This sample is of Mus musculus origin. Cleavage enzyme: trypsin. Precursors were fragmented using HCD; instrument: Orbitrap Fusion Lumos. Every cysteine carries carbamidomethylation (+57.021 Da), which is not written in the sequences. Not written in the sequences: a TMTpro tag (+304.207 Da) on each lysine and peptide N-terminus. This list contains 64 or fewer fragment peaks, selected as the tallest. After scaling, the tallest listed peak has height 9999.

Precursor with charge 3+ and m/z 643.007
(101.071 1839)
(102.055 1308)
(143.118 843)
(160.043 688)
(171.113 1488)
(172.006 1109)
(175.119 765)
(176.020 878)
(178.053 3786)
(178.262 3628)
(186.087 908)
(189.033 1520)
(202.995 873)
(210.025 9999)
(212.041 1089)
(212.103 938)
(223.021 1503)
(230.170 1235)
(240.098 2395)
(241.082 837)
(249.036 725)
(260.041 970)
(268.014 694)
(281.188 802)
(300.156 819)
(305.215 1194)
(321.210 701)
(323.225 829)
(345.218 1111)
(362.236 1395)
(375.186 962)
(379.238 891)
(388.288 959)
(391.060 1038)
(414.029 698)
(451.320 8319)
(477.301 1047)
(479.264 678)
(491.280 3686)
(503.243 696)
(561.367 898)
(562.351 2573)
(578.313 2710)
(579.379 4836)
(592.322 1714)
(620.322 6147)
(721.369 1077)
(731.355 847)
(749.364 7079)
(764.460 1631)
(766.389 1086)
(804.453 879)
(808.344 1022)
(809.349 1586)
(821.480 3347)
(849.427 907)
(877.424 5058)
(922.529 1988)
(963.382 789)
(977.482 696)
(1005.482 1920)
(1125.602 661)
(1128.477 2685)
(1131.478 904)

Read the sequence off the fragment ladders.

Since the precursor at m/z 643.007 has charge 3+, its neutral mass is 1925.999 Da.

y series, C-terminal residue first, counted from water plus a proton (19.018):
y1 451.320: +432.302 = K(+304.21)
y2 579.379: +128.059 = Q
y4 764.460: +185.081 = tentatively A + N, or G + Q, order unknown
y5 821.480: +57.020 = G
y6 922.529: +101.049 = T
From the end of the y ladder to the whole peptide (MH+): 1004.48 = an unread stretch

Series: b; read from: N-terminus; start: a proton (1.007):
b1 362.236: +361.229 = G with the terminal +304.21
b2 491.280: +129.044 = E
b3 620.322: +129.042 = E
b4 749.364: +129.042 = E
b5 877.424: +128.060 = Q
b6 1005.482: +128.058 = Q

Putting the steps together: GEEEQQTG[185.081]QK. This is not a full sequence.

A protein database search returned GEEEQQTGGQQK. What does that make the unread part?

- GQ: calculated 185.080, observed 185.081
Calculated mass 1925.994 Da; observed 1925.999 Da.

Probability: 0.99
Interpreted peaks: 101.071 = immonium Q, 102.055 = immonium E, 186.087 = int. GQ, 305.215 = whole tag, 362.236 = b1, 451.320 = y1, 491.280 = b2, 561.367 = y2-H2O, 562.351 = y2-NH3, 579.379 = y2, 592.322 = a3, 620.322 = b3, 721.369 = a4, 731.355 = b4-H2O, 749.364 = b4, 764.460 = y4, 804.453 = y5-NH3, 821.480 = y5, 849.427 = a5, 877.424 = b5, 922.529 = y6, 977.482 = a6, 1005.482 = b6